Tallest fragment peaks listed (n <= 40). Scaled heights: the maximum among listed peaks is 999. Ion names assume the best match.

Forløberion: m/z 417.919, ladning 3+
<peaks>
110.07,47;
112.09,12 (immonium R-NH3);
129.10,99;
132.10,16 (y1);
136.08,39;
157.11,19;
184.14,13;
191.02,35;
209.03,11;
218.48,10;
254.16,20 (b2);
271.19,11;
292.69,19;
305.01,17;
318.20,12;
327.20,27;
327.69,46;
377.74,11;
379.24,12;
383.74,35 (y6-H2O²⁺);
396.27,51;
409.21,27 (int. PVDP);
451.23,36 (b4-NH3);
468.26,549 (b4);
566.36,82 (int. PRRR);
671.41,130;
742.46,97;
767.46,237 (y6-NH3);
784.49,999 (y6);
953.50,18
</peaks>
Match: RPVDPRRRSL
Certainty: 90%
Theoretical neutral mass: 1250.7320 Da; Intensity explained: 74%; Backbone bonds with an ion: 3 of 9; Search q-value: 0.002; Protein match: Rho guanine nucleotide exchange factor 2 (ARHGEF2, Q92974); Measured neutral mass: 1250.735 Da; Order taken from the database: R1-P2, V3-D4, P5-S9

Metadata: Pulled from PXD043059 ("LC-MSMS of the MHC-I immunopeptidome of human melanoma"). The sample was prepared from Homo sapiens. Experimental condition: extract: MHC class I immunoprecipitated peptides. These peptides were analyzed without prior protease digestion. The instrument was orbitrap.